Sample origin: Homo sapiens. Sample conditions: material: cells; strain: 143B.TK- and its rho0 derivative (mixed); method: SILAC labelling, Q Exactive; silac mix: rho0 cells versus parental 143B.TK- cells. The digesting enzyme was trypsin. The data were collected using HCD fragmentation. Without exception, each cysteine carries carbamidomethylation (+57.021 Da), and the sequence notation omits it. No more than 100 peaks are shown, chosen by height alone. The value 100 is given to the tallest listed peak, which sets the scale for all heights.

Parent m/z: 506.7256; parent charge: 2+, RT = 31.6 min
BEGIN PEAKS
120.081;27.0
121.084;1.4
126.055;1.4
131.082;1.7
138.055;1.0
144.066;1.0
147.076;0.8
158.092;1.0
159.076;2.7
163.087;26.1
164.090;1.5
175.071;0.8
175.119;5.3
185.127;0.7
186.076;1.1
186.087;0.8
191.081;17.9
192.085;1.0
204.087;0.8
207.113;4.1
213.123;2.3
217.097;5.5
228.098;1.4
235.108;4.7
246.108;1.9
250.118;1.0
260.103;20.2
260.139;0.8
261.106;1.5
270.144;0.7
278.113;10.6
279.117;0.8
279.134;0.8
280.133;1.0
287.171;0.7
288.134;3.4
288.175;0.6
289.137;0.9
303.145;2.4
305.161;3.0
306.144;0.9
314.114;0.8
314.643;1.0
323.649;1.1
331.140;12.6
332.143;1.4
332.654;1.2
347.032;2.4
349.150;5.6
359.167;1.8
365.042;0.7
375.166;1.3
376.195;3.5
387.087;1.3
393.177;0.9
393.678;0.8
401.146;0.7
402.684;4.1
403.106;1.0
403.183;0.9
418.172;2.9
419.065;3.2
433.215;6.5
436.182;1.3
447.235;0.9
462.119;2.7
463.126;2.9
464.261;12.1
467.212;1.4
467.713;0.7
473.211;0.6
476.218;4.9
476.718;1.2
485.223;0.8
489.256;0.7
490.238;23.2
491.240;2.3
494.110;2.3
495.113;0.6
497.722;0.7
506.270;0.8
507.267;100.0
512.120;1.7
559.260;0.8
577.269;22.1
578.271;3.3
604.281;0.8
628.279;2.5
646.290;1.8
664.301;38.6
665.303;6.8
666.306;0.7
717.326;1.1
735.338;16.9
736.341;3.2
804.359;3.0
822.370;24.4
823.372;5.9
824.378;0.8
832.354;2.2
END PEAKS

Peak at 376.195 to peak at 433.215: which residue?
Gap of 57.020 observed, consistent with residue mass 57.021 for glycine (G).

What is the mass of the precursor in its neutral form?
1011.437 Da, calculated as (m/z − 1.00728) × 2.

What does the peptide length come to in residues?
It contains 11 residues.

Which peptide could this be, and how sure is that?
{"(+43.01)-FSASSGGGGSR": "high"}

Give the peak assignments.
664.301 y8 | 120.081 F immonium | 163.087 a1 | 822.370 y10 | 490.238 y6 | 577.269 y7 | 260.103 b2-H2O | 191.081 b1 | 735.338 y9 | 331.140 b3-H2O | 278.113 b2 | 665.303 y8+i | 433.215 y5 | 823.372 y10+i | 349.150 b3 | 175.119 y1 | 402.684 y10-H2O^2 | 376.195 y4 | 578.271 y7+i | 736.341 y9+i | 804.359 y10-H2O | 418.172 b4-H2O | 159.076 SA internal | 491.240 y6+i | 246.108 SAS internal | 359.167 y4-NH3 | 646.290 y8-H2O | 131.082 SA-CO internal | 164.090 a1+i | 261.106 b2-H2O+i | 121.084 F immonium+i | 332.143 b3-H2O+i | 228.098 SAS-H2O internal | 436.182 b4 | 332.654 y8^2 | 323.649 y8-H2O^2 | 717.326 y9-H2O | 250.118 a2 | 158.092 y1-NH3 | 280.133 y7-H2O^2 | 192.085 b1+i | 403.183 y10-H2O^2+i | 175.071 SS internal | 559.260 y7-H2O | 279.117 b2+i | 147.076 SS-CO internal | 824.378 y10+2i | 497.722 parent-H2O^2 | 666.306 y8+2i | 473.211 y6-NH3

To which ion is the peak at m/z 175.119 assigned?
The peak at m/z 175.119 belongs to y1, i.e. the last residue (R), charge 1+.

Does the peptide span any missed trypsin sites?
Zero.

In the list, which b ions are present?
b1, b2, b3 and b4.

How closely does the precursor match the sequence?
With a calculated m/z of 506.7258, the error comes to -0.3 ppm.